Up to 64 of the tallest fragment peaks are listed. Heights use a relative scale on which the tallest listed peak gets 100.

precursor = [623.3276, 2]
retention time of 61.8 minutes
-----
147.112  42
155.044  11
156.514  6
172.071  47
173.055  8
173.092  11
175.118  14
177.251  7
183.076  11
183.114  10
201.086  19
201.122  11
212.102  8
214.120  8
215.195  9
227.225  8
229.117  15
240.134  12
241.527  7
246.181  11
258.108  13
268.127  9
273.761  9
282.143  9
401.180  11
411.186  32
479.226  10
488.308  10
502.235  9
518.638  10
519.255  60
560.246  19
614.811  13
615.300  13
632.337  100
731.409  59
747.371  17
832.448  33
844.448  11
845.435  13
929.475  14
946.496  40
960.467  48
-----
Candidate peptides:
- EAVNTVITNER: 0.99
Calculated monoisotopic mass: 1244.6361 Da
Precursor mass error: +3.7 ppm
Share of listed intensity explained: 53%
Protein match: Sensory/regulatory protein RpfC (B9G79_02315, A0A1Z3N4T4)
Residues: 156-166
Precursor neutral mass: 1244.641 Da
Fragment ions: y5 (632.34); y4 (519.26); y6 (731.41); y8 (946.50); y7 (832.45); b2 (201.09); y8-NH3 (929.48); y1 (175.12); y5-NH3 (615.30); precursor-NH3++ (614.81); y3-NH3 (401.18); a2 (173.09); TV internal (201.12); b2-H2O (183.08); TV-H2O internal (183.11); y4-NH3 (502.24); b3-H2O (282.14); VN internal (214.12)

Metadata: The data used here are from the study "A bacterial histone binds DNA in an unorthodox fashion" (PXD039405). The sample: organism: Bdellovibrio bacteriovorus; material: cells; extract: whole cell extract; method: Q Exactive, HCD, 120 min gradient. Protease for the digest: trypsin. Precursor fragmentation: HCD.